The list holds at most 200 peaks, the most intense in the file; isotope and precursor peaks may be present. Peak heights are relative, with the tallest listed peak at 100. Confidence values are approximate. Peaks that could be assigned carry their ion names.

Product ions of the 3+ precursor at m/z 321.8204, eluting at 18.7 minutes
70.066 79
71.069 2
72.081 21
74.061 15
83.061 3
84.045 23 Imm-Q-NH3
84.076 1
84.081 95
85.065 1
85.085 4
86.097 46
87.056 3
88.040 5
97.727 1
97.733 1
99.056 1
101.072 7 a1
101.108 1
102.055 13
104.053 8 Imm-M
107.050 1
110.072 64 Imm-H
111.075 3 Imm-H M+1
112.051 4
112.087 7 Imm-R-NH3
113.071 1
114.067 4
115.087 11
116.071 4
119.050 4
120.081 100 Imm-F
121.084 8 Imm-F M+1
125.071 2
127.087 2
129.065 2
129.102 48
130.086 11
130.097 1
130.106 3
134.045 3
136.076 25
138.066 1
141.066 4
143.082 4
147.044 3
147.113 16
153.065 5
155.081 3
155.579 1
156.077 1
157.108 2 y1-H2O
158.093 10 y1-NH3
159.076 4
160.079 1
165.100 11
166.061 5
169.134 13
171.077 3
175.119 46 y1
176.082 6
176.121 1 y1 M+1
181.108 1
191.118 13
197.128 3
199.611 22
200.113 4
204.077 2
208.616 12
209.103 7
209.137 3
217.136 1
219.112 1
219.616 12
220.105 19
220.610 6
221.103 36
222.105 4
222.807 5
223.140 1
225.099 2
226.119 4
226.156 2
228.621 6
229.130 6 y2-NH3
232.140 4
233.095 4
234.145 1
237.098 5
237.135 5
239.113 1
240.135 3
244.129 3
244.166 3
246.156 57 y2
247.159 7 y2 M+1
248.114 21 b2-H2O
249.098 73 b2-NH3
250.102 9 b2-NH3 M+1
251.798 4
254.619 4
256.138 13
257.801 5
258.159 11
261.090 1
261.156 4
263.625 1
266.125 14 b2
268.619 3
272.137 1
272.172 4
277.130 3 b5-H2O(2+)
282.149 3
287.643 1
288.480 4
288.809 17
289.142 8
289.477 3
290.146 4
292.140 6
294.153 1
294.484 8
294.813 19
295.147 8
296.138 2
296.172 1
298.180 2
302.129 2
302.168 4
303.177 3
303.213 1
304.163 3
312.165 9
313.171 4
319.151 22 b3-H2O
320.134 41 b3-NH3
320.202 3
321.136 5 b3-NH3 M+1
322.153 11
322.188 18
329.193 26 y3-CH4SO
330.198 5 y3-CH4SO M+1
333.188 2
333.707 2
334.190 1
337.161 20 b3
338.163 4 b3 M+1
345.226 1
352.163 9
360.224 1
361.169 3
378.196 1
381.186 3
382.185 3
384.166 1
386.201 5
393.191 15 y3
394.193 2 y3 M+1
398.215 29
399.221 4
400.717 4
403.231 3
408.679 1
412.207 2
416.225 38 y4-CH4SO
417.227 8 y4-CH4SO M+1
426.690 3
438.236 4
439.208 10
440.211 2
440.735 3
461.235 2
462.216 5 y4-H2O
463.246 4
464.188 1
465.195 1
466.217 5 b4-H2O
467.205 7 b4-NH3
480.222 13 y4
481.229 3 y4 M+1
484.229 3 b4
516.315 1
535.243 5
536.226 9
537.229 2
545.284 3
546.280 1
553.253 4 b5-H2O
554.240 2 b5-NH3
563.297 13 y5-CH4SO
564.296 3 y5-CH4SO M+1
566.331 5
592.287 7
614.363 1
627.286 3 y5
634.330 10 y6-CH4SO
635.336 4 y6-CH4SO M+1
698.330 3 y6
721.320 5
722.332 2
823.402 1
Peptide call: QHAFSM(+15.99)AR (confident)
PTMs: oxidation on M6
Theoretical neutral mass: 962.4392 Da
Intensity explained: 41%
Bonds covered: 6 of 7
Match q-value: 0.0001
Protein's organism: Mus musculus
Neutral mass: 962.439 Da
Residues the ladder does not order: Q1-H2

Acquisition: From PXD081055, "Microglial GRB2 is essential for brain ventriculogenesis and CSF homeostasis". Species sampled: Mus musculus. Conditions of this sample: material: whole brain; genotype: microglia-specific Grb2 knockout (Cx3cr1-Cre Grb2 fl/fl); health: hydrocephalus. Proteins were cut into peptides with trypsin. Acquired on Q Exactive Plus with HCD.